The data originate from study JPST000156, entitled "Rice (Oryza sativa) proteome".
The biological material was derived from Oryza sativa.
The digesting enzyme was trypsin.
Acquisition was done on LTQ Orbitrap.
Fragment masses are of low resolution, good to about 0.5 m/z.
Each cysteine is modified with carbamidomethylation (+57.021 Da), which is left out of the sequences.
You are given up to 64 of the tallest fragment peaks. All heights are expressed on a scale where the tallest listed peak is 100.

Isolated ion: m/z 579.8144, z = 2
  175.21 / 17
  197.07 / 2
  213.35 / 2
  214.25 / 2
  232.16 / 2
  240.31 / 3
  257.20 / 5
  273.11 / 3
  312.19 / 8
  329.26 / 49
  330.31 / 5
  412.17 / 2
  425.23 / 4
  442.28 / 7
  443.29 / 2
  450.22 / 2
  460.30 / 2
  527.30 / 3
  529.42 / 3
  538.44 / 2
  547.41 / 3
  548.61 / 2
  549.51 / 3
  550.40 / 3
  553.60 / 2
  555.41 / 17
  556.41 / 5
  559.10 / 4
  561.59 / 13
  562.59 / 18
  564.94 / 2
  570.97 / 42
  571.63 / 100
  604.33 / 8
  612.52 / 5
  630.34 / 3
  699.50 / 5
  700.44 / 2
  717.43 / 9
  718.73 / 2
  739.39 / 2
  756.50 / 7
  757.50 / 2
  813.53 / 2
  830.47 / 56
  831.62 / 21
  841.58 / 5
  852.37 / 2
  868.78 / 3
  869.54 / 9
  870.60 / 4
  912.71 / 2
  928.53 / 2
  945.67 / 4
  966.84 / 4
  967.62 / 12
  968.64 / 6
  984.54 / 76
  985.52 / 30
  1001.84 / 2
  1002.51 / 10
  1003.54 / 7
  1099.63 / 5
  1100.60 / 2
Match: RGDIIGSGLDR
Assignment confidence: 99%
Next best: none
Error: -0.9 ppm | Explained intensity: 67% | Bond coverage: 10 of 10
Fragment matches: y1 +R at 175.21 | y4 +GLD at 460.30 | y5 +S at 547.41 | y6 +G at 604.33 | y7 +I at 717.43 | y8 +I at 830.47 | y9 +D at 945.67 | y10 +G at 1002.51 | b2 +RG at 214.25 | b3 +D at 329.26 | b5 +II at 555.41 | b6 +G at 612.52 | b8 +SG at 756.50 | b9 +L at 869.54 | b10 +D at 984.54 | y2-NH3 at 273.11 | y8-NH3 at 813.53 | y9-NH3 at 928.53 | b2-NH3 at 197.07 | b3-NH3 at 312.19 | b4-NH3 at 425.23 | b8-NH3 at 739.39 | b10-NH3 at 967.62 | a9 at 841.58 | precursor-H2O 2+ at 570.97 | b5 M+1 at 556.41 | b8 M+1 at 757.50 | y8 M+1 at 831.62 | b9 M+1 at 870.60 | b10-NH3 M+1 at 968.64 | b10 M+1 at 985.52 | y10 M+1 at 1003.54